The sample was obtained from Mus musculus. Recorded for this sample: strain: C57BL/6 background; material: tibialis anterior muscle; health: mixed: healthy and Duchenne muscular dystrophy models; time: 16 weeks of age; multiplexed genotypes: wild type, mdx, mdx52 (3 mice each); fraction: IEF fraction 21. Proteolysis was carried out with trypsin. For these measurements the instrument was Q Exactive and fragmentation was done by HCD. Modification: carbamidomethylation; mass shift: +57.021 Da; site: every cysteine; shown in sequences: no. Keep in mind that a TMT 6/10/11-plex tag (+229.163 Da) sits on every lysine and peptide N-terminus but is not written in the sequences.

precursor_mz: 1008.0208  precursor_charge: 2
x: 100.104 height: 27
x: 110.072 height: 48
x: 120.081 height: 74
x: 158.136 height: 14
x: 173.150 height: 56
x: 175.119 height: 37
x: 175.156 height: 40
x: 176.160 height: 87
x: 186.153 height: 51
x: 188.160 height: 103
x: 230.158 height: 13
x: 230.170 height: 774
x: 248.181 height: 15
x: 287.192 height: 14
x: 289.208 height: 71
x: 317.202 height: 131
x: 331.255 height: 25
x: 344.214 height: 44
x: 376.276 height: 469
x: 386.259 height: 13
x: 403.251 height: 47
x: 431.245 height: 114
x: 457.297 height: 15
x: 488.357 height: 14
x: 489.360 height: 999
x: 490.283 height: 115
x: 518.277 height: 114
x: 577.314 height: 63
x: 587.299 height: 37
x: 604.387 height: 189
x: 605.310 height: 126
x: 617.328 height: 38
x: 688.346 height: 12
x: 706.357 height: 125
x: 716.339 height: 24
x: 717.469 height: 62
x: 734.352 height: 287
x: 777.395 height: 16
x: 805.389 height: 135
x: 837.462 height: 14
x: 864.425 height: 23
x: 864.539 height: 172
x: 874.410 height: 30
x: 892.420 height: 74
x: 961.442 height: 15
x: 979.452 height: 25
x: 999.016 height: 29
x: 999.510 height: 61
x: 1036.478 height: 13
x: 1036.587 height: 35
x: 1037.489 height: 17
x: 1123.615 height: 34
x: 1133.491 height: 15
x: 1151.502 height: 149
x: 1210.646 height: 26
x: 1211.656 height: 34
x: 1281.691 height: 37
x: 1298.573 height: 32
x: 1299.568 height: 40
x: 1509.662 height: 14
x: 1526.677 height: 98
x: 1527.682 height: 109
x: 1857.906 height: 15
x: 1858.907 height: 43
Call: SNSSEASSGDFLDLK 0.99
Molecular formula: C80[13C]8H141N19[15N]2O32
Mass error: +0.5 ppm
Backbone bonds with an ion: 14 of 14
Source protein: Jupiter microtubule associated homolog 1 (Jpt1, P97825)
Protein positions: 85-99
Taxon: Mus musculus
Neutral mass: 2014.027 Da
Order not fixed by the main ion series: none
Assignments: {"immonium F": 120.08, "whole tag": 230.17, "a1": 289.21, "b1": 317.20, "y1": 376.28, "a2": 403.25, "b2": 431.25, "y2": 489.36, "a3": 490.28, "b3": 518.28, "a4": 577.31, "b4-H2O": 587.30, "y3": 604.39, "b4": 605.31, "a5": 706.36, "b5-H2O": 716.34, "y4": 717.47, "b5": 734.35, "a6": 777.40, "b6": 805.39, "a7": 864.43, "y5": 864.54, "b7-H2O": 874.41, "b7": 892.42, "b8-H2O": 961.44, "b8": 979.45, "p-H2O²⁺": 999.02, "p-NH3²⁺": 999.51, "b9": 1036.48, "y7": 1036.59, "y8": 1123.62, "b10-H2O": 1133.49, "b10": 1151.50, "y9": 1210.65, "y9 M+1": 1211.66, "y10": 1281.69, "b11": 1298.57, "b11 M+1": 1299.57, "b13-NH3": 1509.66, "b13": 1526.68, "b13 M+1": 1527.68}